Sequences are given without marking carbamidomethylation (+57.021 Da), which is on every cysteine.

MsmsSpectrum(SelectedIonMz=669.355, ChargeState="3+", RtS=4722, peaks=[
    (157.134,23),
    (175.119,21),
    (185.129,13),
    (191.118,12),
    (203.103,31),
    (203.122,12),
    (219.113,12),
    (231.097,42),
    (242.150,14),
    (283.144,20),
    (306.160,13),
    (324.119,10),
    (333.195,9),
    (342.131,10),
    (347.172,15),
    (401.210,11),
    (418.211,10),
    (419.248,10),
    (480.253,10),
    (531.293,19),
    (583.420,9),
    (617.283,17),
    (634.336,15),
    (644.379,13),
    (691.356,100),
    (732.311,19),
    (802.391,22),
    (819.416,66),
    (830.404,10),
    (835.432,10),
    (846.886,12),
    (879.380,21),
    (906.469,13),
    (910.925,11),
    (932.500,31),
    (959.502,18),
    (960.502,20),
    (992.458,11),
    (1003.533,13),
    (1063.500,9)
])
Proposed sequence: FAQALIEETALQGSQLMR (fairly high)
Mods: none; Elemental formula: C87H144N24O28S; Bonds covered: 13 of 17; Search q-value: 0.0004; Protein match: Netrin module non-TIMP type domain-containing protein (DPMN_128573, A0A9D4H470); Position in protein: 65-82; Organism: Dreissena polymorpha; Neutral mass: 2005.043 Da
Annotated peaks:
| m/z | ion |
|---|---|
| 175.119 | y1 |
| 306.160 | y2 |
| 419.248 | y3 |
| 634.336 | y5 |
| 691.356 | y6 |
| 819.416 | y7 |
| 932.500 | y8 |
| 1003.533 | y9 |
| 219.113 | b2 |
| 347.172 | b3 |
| 418.211 | b4 |
| 531.293 | b5 |
| 644.379 | b6 |
| 802.391 | y7-NH3 |
| 401.210 | y7-H2O++ |
| 191.118 | a2 |
| 157.134 | int(AL-CO) |
| 185.129 | int(AL) |
| 203.103 | int(ET-CO) |
| 231.097 | int(ET) |
| 242.150 | int(LQ) |
Probably co-isolated: MVVTGAAAEIALFDACNPR/3 at m/z 669.33, with y5 617.283, y6 732.311, b9 830.404, y7 879.380, y8 992.458, y9 1063.500

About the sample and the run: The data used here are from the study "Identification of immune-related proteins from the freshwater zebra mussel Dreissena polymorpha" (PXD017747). Sample origin: Dreissena polymorpha. Cleaved with trypsin. Acquisition instrument: Q Exactive HF.